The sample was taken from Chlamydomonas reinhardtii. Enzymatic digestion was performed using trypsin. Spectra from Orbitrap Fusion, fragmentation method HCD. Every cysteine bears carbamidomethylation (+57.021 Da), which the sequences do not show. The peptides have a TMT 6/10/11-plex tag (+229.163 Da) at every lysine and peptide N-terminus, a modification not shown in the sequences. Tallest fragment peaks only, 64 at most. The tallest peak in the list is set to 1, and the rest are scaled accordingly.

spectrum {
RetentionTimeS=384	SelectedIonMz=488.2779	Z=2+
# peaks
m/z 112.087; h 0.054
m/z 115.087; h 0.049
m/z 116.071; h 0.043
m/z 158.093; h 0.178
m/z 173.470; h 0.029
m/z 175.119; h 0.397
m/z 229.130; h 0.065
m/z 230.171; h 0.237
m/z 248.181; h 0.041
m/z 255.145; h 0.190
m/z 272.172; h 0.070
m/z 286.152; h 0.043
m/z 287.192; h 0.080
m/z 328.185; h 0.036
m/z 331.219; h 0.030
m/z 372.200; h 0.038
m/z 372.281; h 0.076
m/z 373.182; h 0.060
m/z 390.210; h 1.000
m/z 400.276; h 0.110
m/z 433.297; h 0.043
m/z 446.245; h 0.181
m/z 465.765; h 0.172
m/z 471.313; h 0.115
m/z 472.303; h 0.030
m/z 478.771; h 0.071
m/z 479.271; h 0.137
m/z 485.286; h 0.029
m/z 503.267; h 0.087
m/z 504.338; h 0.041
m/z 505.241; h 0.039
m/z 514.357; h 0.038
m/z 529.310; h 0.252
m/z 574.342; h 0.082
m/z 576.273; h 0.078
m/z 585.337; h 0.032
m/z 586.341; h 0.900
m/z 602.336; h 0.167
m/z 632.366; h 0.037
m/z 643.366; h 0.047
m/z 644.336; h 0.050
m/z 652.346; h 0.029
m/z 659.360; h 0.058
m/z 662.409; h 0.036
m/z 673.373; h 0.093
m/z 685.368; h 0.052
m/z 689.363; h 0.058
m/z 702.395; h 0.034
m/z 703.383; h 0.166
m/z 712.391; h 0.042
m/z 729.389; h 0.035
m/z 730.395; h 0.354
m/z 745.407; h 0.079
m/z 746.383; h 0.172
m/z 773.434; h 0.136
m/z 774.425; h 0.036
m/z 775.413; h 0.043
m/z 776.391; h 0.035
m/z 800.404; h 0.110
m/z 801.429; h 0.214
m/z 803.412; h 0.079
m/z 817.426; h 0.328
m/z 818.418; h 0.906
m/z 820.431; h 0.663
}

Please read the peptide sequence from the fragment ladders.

The 2+ precursor ion, m/z 488.2779, has neutral mass 974.541 Da.

In the y series, reading runs from the C-terminus and begins at water plus a proton (19.018):
y1 175.119: +156.101 = R
y ion 390.210: +215.091 = a mass that would fit N + T, or Q + S
y ion 505.241: +115.031 = D
y ion 576.273: +71.032 = A
y ion 689.363: +113.090 = L/I
Step from the final y ion to the whole peptide (MH+): 286.19 = G with the terminal +229.16

b ions read from the N-terminal end; the starting point is a proton (1.007):
b1 287.192: +286.185 = G with the terminal +229.16
b2 400.276: +113.084 = L/I
b3 471.313: +71.037 = A
b4 586.341: +115.028 = D
b5 673.373: +87.032 = S
b6 730.395: +57.022 = G
b7 801.429: +71.034 = A
What is left from the last b ion to MH+ less water: 156.11 = R

So the match is GIADSGAR, and its mass works out to 974.535 Da. These steps cannot tell L from I.

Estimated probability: 90%
Fragment annotation:
- 112.087: imm. R-NH3
- 158.093: y1-NH3
- 175.119: y1
- 229.130: y2-NH3
- 230.171: cleaved tag
- 286.152: y3-NH3
- 287.192: b1
- 372.200: y4-H2O
- 372.281: a2
- 373.182: y4-NH3
- 390.210: y4
- 400.276: b2
- 471.313: b3
- 479.271: prec-H2O++
- 505.241: y5
- 576.273: y6
- 586.341: b4
- 673.373: b5
- 689.363: y7
- 702.395: a6
- 712.391: b6-H2O
- 730.395: b6
- 773.434: a7
- 801.429: b7